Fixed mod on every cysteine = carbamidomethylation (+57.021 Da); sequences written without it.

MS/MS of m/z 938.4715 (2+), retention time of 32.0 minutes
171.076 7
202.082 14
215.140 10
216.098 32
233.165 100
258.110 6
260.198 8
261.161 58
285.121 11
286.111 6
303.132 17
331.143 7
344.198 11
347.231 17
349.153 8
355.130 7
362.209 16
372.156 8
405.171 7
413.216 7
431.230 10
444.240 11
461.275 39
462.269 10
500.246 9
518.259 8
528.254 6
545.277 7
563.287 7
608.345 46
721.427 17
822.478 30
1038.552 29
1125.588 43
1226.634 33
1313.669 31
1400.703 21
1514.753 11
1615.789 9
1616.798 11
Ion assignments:
260.198	y2 +IK
347.231	y3 +S
461.275	y4 +N
608.345	y5 +F
721.427	y6 +L
822.478	y7 +T
1038.552	y9 +TD
1125.588	y10 +S
1226.634	y11 +T
1313.669	y12 +S
1400.703	y13 +S
1514.753	y14 +N
1615.789	y15 +T
261.161	b2 +FL
362.209	b3 +T
563.287	b5 +NS
344.198	b3-H2O
545.277	b5-H2O
233.165	a2
202.082	int(NS)
215.140	int(LT)
216.098	int(TN)
285.121	int(TNS-H2O)
303.132	int(TNS)
331.143	int(FNS-H2O)
349.153	int(FNS)
1616.798	y15 M+1
Potential peptides:
  FLTNSSTSTDTLFNSIK | confident
Modifications: none
Theoretical neutral mass: 1874.9262 Da
Intensity explained: 86%
Cleavages seen: 13 of 16
Observed mass: 1874.928 Da

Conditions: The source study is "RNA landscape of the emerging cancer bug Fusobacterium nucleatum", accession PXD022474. The sample under study is from Fusobacterium nucleatum subsp. nucleatum ATCC 23726. Protein cleavage by trypsin. Acquisition: HCD on Orbitrap Fusion.